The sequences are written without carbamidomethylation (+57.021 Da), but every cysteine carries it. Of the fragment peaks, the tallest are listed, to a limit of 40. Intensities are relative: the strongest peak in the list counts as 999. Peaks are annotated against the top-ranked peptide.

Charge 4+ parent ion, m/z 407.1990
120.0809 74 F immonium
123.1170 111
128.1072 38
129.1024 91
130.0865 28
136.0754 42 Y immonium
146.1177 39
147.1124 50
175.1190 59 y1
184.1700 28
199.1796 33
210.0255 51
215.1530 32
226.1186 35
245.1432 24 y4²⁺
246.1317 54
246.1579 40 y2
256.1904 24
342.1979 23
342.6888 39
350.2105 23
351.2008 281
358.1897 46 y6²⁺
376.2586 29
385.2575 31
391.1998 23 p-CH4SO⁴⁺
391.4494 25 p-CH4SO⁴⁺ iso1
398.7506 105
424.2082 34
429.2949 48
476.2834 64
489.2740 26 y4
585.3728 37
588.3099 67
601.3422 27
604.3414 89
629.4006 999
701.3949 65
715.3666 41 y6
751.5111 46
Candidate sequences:
#1 M[Oxidation]AFRYPEPEDKAR (fairly confident)
Molecular formula: C71H108N20O22S
Precursor mass error: +0.1 ppm
Cleavages seen: 4 of 12
Order not fixed by the main ion series: M1-E7, P8-E9, D10-K11

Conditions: The sample analysed here came from Mus musculus. Experimental condition: strain: C57BL/6; material: jejunum enterocytes. enzyme=trypsin. The technique used to fragment the peptides was HCD.